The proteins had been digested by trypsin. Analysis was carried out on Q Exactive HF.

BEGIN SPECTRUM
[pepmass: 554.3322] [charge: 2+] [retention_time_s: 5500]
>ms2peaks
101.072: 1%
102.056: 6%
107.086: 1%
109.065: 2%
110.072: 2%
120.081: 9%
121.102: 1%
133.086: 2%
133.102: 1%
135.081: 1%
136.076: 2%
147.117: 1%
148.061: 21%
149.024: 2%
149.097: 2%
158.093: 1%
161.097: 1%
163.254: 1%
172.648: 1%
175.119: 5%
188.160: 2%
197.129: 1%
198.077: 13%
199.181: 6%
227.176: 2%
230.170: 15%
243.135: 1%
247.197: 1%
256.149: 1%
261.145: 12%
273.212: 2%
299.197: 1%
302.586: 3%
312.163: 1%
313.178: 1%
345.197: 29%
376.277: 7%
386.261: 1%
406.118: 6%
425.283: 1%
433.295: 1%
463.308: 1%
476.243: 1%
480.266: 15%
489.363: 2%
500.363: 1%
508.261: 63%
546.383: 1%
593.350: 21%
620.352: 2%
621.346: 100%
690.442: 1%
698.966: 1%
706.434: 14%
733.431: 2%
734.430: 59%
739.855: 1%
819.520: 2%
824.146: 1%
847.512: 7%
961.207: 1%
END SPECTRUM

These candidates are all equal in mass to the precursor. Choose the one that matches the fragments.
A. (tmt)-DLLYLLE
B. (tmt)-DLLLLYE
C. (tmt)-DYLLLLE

Answer: C

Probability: 0.99
Assigned peaks: immonium E 102.056, immonium Y 136.076, y1 148.061, int LL-CO 199.181, int LL 227.176, intact tag 230.170, y2-H2O 243.135, y2 261.145, b1 345.197, a2 480.266, b2 508.261, a3 593.350, b3 621.346, a4 706.434, b4 734.430, a5 819.520, b5 847.512